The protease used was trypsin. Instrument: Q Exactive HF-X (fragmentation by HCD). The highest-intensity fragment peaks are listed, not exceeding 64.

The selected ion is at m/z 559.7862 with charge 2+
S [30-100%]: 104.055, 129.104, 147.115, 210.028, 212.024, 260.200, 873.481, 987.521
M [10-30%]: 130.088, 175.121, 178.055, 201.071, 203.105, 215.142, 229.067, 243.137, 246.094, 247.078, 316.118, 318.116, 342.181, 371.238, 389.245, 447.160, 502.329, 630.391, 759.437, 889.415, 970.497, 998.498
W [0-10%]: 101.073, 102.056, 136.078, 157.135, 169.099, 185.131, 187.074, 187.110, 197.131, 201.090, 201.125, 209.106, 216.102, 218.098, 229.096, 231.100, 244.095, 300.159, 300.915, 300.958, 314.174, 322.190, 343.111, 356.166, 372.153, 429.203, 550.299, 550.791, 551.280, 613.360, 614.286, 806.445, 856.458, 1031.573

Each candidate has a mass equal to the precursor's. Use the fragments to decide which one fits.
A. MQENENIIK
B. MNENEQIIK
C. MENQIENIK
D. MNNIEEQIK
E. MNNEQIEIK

Answer E: MNNEQIEIK.

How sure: 99%
Fragment ions: {"101.073": "immonium Q", "102.056": "immonium E", "104.055": "immonium M", "129.104": "y1-H2O", "130.088": "y1-NH3", "147.115": "y1", "215.142": "internal IE-CO", "216.102": "internal NE-CO", "218.098": "a2", "229.067": "b2-NH3", "229.096": "internal NN", "243.137": "internal IE", "244.095": "internal NE", "246.094": "b2", "260.200": "y2", "343.111": "b3-NH3", "371.238": "y3-H2O", "389.245": "y3", "502.329": "y4", "613.360": "y5-NH3", "630.391": "y5", "759.437": "y6", "856.458": "y7-NH3", "873.481": "y7", "970.497": "y8-NH3", "987.521": "y8"}